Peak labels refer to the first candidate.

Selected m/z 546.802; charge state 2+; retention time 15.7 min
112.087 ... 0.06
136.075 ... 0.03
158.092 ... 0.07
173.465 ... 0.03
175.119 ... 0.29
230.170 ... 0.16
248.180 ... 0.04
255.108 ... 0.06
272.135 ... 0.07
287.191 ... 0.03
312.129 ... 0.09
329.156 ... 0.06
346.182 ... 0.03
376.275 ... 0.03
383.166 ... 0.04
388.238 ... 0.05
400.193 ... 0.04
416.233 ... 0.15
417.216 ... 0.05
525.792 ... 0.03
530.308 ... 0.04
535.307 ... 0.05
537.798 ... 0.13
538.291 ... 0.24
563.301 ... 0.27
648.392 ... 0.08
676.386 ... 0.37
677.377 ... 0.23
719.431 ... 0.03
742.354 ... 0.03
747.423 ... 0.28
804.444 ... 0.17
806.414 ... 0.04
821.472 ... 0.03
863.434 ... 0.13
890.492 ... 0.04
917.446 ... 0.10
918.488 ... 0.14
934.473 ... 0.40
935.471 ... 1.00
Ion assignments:
175.119	y1 +R
346.182	y3 +GN
417.216	y4 +A
530.308	y5 +L
677.377	y6 +F
806.414	y7 +E
287.191	b1 +(+229.16)-G
416.233	b2 +E
563.301	b3 +F
676.386	b4 +L
747.423	b5 +A
804.444	b6 +G
918.488	b7 +N
158.092	y1-NH3
272.135	y2-NH3
329.156	y3-NH3
400.193	y4-NH3
388.238	a2
535.307	a3
648.392	a4
719.431	a5
890.492	a7
537.798	prec-H2O²⁺
538.291	prec-NH3²⁺
112.087	immonium R-NH3
230.170	intact tag
Candidate peptides:
#1 (+229.16)-GEFLAGNR, very high, 99%
Mods: a TMT 6/10/11-plex tag on the N-terminus
Share of listed intensity explained: 61%
Organism: Chaetomium thermophilum
Measured neutral mass: 1091.589 Da

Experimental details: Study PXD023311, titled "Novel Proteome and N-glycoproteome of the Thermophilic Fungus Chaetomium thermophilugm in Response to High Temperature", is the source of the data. In terms of species, the sample is from Thermochaetoides thermophila. The sample: strain: CGMCC 3.17990; material: mycelium; medium: CCM medium; time: 3 days growth; temperature: 30, 50 and 55 °C mixed in one TMT set; fraction: 6. The sample was digested using trypsin. Mass spectrometer Q Exactive Plus, fragmentation HCD.